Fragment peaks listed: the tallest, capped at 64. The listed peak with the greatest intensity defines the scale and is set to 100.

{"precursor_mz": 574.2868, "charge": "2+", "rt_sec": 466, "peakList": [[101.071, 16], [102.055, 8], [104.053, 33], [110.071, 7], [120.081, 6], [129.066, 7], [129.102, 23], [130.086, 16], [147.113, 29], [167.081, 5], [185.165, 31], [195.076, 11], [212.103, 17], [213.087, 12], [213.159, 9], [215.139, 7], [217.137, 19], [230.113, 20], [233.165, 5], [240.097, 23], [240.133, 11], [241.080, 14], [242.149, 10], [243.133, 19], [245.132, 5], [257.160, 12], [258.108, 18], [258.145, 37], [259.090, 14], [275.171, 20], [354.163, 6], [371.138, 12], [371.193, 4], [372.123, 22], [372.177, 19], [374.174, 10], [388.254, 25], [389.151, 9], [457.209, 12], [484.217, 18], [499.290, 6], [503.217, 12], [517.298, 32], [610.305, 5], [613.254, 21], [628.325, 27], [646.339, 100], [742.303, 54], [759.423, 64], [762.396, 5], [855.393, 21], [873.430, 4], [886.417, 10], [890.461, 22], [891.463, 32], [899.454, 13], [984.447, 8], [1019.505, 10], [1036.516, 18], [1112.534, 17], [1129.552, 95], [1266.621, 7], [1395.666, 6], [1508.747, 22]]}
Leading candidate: QEMIEELQK
Probability correct: 99%
Modifications: none | Chemical formula: C48H82N12O18S | Calculated monoisotopic mass: 1146.5591 Da | Mass error: -0.0 ppm | Backbone bonds with an ion: 8 of 8 | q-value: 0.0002 | Order not shown by the fragments: none
Assignments:
a1: 101.071
immonium E: 102.055
immonium M: 104.053
y1-H2O: 129.102
y1-NH3: 130.086
y1: 147.113
int(IE-CO): 215.139
int(MI-CO): 217.137
a2: 230.113
b2-H2O: 240.097
b2-NH3: 241.080
int(LQ): 242.149
int(IE): 243.133
int(MI): 245.132
y2-H2O: 257.160
b2: 258.108
y2-NH3: 258.145
int(EE): 259.090
y2: 275.171
int(IEE-H2O): 354.163
b3-H2O: 371.138
int(ELQ): 371.193
b3-NH3: 372.123
int(IEE): 372.177
int(EMI): 374.174
y3: 388.254
b3: 389.151
b4-H2O: 484.217
y4-H2O: 499.290
int(EMIE): 503.217
y4: 517.298
y5-H2O: 628.325
y5: 646.339
b6-H2O: 742.303
y6: 759.423
b7-H2O: 855.393
y7-NH3: 873.430
y7: 890.461
y8: 1019.505

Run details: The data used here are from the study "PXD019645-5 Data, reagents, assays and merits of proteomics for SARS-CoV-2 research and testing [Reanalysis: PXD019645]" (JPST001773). Proteins were proteolysed with trypsin. Instrument of acquisition: Orbitrap Fusion Lumos.